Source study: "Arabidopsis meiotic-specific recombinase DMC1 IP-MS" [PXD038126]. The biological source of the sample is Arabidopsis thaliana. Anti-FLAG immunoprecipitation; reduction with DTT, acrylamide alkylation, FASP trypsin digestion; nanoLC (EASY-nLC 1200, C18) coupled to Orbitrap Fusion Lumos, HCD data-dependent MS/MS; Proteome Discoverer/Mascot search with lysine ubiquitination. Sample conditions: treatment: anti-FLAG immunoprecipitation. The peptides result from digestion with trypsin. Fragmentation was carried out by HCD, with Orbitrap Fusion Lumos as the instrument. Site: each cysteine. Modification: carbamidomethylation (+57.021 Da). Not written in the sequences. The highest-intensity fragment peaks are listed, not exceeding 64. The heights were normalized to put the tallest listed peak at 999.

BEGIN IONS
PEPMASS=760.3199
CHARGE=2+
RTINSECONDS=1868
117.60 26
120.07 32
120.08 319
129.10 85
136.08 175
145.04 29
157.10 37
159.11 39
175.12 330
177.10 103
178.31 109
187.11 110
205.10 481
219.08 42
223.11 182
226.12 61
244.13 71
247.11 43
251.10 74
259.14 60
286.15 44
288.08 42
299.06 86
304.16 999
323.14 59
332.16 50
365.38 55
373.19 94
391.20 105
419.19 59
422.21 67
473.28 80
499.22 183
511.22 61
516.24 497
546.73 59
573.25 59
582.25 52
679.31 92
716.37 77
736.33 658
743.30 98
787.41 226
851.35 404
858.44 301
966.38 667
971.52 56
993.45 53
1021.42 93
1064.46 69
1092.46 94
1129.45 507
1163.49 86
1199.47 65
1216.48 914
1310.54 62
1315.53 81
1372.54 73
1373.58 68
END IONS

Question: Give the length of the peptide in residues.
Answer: Its length is 13 residues.

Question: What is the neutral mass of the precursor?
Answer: 1518.625 Da, where the mass equals 2 times (m/z − 1.00728).

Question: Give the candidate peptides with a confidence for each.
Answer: FGVSYDDGYPDER
Probability: 99%

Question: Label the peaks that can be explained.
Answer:
ion	m/z
y1+	175.12
y3+	419.19
y4+	516.24
y5+	679.31
y6+	736.33
y7+	851.35
y8+	966.38
y9+	1129.45
y11+	1315.53
b2+	205.10
b3+	304.16
b4+	391.20
b11+	1216.48
y4-NH3+	499.22
y10-NH3+	1199.47
b3-H2O+	286.15
b4-H2O+	373.19
a2+	177.10
internal GV-CO	129.10
internal GV	157.10
internal VS-CO	159.11
internal VS	187.11
internal SY-CO	223.11
internal GVS-H2O	226.12
internal GVS	244.13
internal SY	251.10
internal DDG	288.08
imm(F)	120.08
imm(Y)	136.08
Looks chimeric with: ADRDESSPYAAM[Oxidation]LAAQDVAQR [z=3] - y4+ 473.28, y6+ 716.37, y7+ 787.41, y8+ 858.44, b9+ 1021.42, b10+ 1092.46, b11+ 1163.49, b12+ 1310.54